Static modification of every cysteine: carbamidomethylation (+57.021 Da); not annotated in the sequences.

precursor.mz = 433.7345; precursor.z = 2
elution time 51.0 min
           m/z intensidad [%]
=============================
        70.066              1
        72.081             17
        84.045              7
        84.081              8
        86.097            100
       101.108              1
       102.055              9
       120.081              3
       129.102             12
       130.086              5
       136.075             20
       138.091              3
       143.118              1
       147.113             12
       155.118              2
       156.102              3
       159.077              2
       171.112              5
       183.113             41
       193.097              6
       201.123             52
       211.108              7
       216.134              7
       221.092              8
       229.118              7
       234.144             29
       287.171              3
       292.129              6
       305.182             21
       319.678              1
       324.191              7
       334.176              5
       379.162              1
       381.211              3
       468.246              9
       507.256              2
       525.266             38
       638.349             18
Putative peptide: EVLGYASK (prob. 99%)
Modified residues: none
Monoisotopic mass: 865.4545 Da
Mass error: -0.1 ppm
Measured neutral mass: 865.454 Da
Fragment matches:
  147.113 y_1
  234.144 y_2
  305.182 y_3
  468.246 y_4
  525.266 y_5
  638.349 y_6
  319.678 y_6++
  229.118 b_2
  129.102 y_1-H2O
  130.086 y_1-NH3
  216.134 y_2-H2O
  287.171 y_3-H2O
  507.256 y_5-H2O
  211.108 b_2-H2O
  324.191 b_3-H2O
  381.211 b_4-H2O
  102.055 a_1
  201.123 a_2
  143.118 LG-CO internal
  159.077 AS internal
  171.112 LG internal
  193.097 GY-CO internal
  221.092 GY internal
  292.129 GYA internal
  334.176 LGY internal
  379.162 GYAS internal
  72.081 imm(V)
  84.045 imm(E-H2O)
  84.081 imm(K-NH3)
  86.097 imm(L/I)
  101.108 imm(K)
  136.075 imm(Y)

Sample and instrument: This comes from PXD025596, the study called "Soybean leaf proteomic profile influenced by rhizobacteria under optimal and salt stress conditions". The sample was obtained from Glycine max. Recorded for this sample: material: leaf; setting: growth chamber, vermiculite; time: 28 days after planting. Cleaved with trypsin. The spectra were recorded on Q Exactive HF.